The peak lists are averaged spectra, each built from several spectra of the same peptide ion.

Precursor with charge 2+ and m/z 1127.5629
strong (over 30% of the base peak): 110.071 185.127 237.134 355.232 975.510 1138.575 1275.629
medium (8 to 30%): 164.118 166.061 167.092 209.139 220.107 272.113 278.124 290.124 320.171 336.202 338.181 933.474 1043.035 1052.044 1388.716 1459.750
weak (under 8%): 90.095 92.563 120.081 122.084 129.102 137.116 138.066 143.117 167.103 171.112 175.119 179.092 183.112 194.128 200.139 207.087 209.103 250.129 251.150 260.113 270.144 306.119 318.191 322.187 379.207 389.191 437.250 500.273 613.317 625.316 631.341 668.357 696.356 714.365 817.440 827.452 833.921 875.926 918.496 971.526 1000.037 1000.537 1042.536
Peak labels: b2 237.13, b3 336.20, b3-H2O 318.19, a2 209.14, int HAL 322.19, imm. H 110.07, imm. F 120.08
Sequence: VHVM(+57.02)SHALHYGTSVFEGIR(+57.02) (very low) / RRHQGNTLAEYPYAGAFFR (very low) / VHVMSHALH(+57.02)YGTSVFEGIR(+57.02) (very low) / VHVMSHALHYGTSVFE(+57.02)GIR(+57.02) (very low)

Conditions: The biological material was derived from Escherichia coli. Note that fragmentation was by HCD.